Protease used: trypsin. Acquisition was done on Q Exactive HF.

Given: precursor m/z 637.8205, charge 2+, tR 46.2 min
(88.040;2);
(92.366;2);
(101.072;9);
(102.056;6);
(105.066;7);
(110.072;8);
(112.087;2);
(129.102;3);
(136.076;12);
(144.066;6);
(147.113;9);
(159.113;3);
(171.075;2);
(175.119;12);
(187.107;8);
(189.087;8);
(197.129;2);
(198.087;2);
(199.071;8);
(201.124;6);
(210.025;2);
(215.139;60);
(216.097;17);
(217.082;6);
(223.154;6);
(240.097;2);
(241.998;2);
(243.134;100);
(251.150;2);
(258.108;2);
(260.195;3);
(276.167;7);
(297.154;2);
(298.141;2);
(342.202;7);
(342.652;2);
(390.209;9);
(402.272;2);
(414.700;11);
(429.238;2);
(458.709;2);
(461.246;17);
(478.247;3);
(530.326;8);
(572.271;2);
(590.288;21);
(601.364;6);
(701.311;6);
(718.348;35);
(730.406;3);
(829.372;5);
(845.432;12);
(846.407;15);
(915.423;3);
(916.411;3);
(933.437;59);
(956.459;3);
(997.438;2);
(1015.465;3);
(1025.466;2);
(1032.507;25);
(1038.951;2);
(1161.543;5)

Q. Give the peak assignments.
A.
101.072: imm. Q
102.056: imm. E
112.087: imm. R-NH3
159.113: internal-VS-CO
175.119: y1
187.107: internal-VS
198.087: internal-SQ-H2O
215.139: a2
216.097: internal-SQ
240.097: internal-QE-H2O
243.134: b2
258.108: internal-QE
276.167: y2
342.202: b3
390.209: y3
414.700: y7-H2O^2
429.238: b4
458.709: y8-NH3^2
461.246: y4
590.288: y5
718.348: y6
829.372: y7-NH3
846.407: y7
915.423: y8-H2O
916.411: y8-NH3
933.437: y8
1032.507: y9
1161.543: y10

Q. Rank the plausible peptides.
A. LEVSQQEANTR
How sure: firm
Likely also present: DTSQDEAGAAAIK, 2+, precursor 638.80. Ions: y1 147.113, b2 217.082, y2 260.195, y4 402.272, y6 530.326, y7 601.364, y8 730.406, y9 845.432